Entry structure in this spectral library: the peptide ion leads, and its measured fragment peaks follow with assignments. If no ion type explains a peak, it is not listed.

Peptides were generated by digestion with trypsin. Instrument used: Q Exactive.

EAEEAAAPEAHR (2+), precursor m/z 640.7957
102.055,26 a1
110.072,7 immonium H
175.119,21 y1
183.077,20 b2-H2O
201.087,31 b2
241.082,11 internal EE-H2O
259.092,18 internal EE
312.119,21 b3-H2O
330.129,25 b3
383.216,24 y3
530.208,12 b5
609.310,100 y5
680.345,59 y6
751.385,74 y7
822.419,55 y8
Conf.: secure, 99%

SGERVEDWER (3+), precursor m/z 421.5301
88.040,13 immonium D
112.087,12 immonium R-NH3
117.066,17 a2
145.061,15 b2
157.110,22 y1-H2O
159.090,45 immonium W
175.119,83 y1
304.162,20 y2
430.205,13 b4
490.241,56 y3
605.269,18 y4
734.312,9 y5
773.344,11 b7
989.480,18 y7
1100.510,12 y8-H2O
1118.523,28 y8
1157.537,13 y9-H2O
1175.544,100 y9
Conf.: secure, 99%